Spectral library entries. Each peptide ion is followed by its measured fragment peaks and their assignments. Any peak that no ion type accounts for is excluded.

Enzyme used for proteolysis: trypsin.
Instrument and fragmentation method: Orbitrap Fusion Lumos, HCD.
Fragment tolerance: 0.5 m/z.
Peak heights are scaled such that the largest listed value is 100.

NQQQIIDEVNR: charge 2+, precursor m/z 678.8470
157.12 49 y1-H2O
175.13 76 y1
215.17 25 a2
226.12 44 b2-NH3
243.15 28 b2
354.14 19 b3-NH3
371.14 27 b3
388.31 21 y3
499.21 22 b4
517.38 29 y4
614.39 21 y5-H2O
632.38 63 y5
745.39 100 y6
746.42 23 y6 M+1
858.54 56 y7
859.50 21 y7 M+1
986.50 84 y8
987.54 26 y8 M+1
1096.55 20 y9-H2O
1097.51 22 y9-NH3
1114.64 65 y9
1115.60 22 y9 M+1
1242.58 18 y10
Match confidence: 99%

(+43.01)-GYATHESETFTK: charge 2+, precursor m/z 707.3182
230.18 30 y2-H2O
248.11 61 y2
264.03 46 b2
335.12 44 b3
479.26 34 y4-NH3
489.94 100 y8^2
496.26 40 y4
625.26 22 y5
712.37 56 y6
713.27 32 y6 M+1
841.41 48 y7
978.44 74 y8
1079.49 41 y9
1080.51 25 y9 M+1
1148.41 21 b10-H2O
Match confidence: 85%

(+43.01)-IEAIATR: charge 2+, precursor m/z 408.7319
157.08 25 b1
175.18 11 y1
259.17 7 y2-NH3
268.21 2 b2-H2O
276.21 6 y2
286.17 22 b2
330.19 8 y3-NH3
347.25 41 y3
357.21 10 b3
358.22 2 b3 M+1
443.29 2 y4-NH3
460.31 40 y4
461.28 10 y4 M+1
514.30 2 y5-NH3
531.41 89 y5
532.36 25 y5 M+1
642.43 11 b6
660.44 100 y6
661.43 36 y6 M+1
Match confidence: 85%